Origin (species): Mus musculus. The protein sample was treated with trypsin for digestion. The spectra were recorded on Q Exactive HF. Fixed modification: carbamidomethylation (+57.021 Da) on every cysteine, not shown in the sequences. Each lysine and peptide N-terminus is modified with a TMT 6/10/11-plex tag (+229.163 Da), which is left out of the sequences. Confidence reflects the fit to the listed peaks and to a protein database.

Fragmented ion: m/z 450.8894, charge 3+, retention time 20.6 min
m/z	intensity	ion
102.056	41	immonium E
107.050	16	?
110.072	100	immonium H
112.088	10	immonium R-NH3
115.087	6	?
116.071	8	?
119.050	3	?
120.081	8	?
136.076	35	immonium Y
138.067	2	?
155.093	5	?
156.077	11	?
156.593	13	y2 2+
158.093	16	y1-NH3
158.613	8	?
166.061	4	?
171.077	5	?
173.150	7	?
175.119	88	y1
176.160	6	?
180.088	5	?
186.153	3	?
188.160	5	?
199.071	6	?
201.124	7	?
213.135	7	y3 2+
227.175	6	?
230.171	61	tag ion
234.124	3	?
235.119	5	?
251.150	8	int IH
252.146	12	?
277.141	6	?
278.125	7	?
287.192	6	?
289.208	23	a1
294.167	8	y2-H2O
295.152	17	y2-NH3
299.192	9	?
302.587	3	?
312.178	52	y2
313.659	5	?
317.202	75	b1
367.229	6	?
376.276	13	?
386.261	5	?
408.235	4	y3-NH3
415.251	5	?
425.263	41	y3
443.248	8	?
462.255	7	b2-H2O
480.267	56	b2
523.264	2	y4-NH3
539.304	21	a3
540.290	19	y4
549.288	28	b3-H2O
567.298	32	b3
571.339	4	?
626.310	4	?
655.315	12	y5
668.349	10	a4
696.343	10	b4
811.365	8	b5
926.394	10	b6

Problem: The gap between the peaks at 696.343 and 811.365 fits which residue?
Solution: Subtraction gives 115.022, which matches the residue mass of aspartate (D) (115.027).

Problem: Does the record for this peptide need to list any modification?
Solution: No, nothing to report.

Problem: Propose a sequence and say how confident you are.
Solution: SYSEDDIHR - 99%

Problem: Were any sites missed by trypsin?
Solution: None were missed.

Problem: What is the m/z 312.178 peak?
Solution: The peak at m/z 312.178 is y2: the last 2 residues (HR), charge 1+.

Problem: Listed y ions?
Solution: y1, y2, y3, y4 and y5.